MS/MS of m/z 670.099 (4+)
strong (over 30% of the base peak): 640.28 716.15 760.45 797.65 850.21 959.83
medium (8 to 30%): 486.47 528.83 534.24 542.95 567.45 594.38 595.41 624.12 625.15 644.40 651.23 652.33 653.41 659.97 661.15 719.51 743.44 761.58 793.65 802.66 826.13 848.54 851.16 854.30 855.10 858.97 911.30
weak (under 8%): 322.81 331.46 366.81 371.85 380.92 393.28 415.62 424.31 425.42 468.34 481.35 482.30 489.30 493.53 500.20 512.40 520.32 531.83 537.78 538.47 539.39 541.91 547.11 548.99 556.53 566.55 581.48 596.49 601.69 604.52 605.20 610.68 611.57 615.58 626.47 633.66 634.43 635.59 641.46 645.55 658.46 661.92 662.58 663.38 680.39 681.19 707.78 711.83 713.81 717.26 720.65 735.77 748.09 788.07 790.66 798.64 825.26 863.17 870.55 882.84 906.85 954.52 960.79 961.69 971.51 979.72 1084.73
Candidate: Q(+0.98)C(+57.02)RTNVPNIYAIGDIIEGPPLAHK [likely, 65%]; alternatively QC(+57.02)RTN(+0.98)VPNIYAIGDIIEGPPLAHK [long shot, 30%]
Protein's organism: Bacillus subtilis
Precursor neutral mass: 2676.367 Da
Fragment ions for the leading candidate: 640.28 is y18^3, 797.65 is y15^2, 959.83 is y18^2, 716.15 is y14^2, 850.21 is y23^3 or b15-H2O^2, 760.45 is b6, 624.12 is y12^2, 542.95 is b9^2, 595.41 is y11^2, 719.51 is y7, 802.66 is b14^2, 793.65 is b14-H2O^2, 848.54 is y8, 661.15 is b5, 761.58 is b6 iso1, 854.30 is y16^2, 743.44 is b6-NH3, 911.30 is y17^2, 486.47 is b8^2, 858.97 is b15^2, 644.40 is b5-NH3 or y6-H2O, 659.97 is b11^2, 662.58 is y6, 961.69 is y9, 971.51 is b8, 1084.73 is b9, 663.38 is y6 iso1, 468.34 is y4, 720.65 is y7 iso1

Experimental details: In terms of species, the sample is from Bacillus subtilis subsp. subtilis str. 168. The sample: strain: 168 trp+; material: cells (intracellular proteins); extract: Lys-C digest; method: LTQ Orbitrap Elite, CID. Ions fragmented via CID. Fragment masses are of low resolution, good to about 0.5 m/z.